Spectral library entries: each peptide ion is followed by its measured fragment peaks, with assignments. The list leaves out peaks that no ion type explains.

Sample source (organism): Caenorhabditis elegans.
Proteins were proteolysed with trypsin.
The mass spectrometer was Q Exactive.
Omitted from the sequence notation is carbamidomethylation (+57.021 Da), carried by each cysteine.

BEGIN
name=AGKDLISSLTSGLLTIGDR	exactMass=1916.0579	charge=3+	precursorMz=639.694
175.119 33% y1
187.145 5% int(LT-28)
201.124 5% int(IS)
215.139 7% int(LT)
330.141 5% y3-17
347.167 36% y3
372.188 6% b4
460.253 37% y4
485.272 18% b5
561.299 100% y5
598.348 24% b6
656.378 7% y6-18
674.384 75% y6
685.389 7% b7
772.418 31% b8
787.462 22% y7
844.482 47% y8
885.503 8% b9
931.514 55% y9
1032.568 38% y10
1130.604 16% b12
END
Probability: 99%

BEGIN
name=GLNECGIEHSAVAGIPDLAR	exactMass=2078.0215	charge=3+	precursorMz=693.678
143.118 31% a2
171.113 23% b2
175.119 16% y1
359.240 30% y3
467.221 3% int(IEHS)
554.292 4% y5-17
571.320 100% y5
741.423 51% y7
812.466 45% y8
833.422 14% y16(2+)
911.528 19% y9
1069.595 11% y11
1168.508 12% b11
1335.682 4% y13
1395.628 5% b14
1396.638 6% b14+i
END
Probability: 99%

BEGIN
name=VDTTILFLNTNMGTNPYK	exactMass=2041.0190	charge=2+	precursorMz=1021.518
215.139 8% int(TI)
399.186 46% b4-18
407.228 59% y3
431.215 18% int(DTTI)
512.271 25% b5-18
521.272 21% y4
679.337 23% y6
924.428 19% y8
1025.469 50% y9
1139.504 86% y10
1252.594 71% y11
1382.620 21% y12-17
1399.666 100% y12
1512.731 81% y13
1513.747 92% y13+i
END
Probability: 99%

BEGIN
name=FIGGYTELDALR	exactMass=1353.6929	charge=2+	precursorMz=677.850
120.081 100% immonium F
136.076 37% immonium Y
233.165 96% a2
359.239 16% y3
587.350 9% y5
716.386 10% y6
768.346 14% b7
817.442 20% y7
980.492 4% y8
1037.515 9% y9
1094.547 74% y10
END
Probability: 99%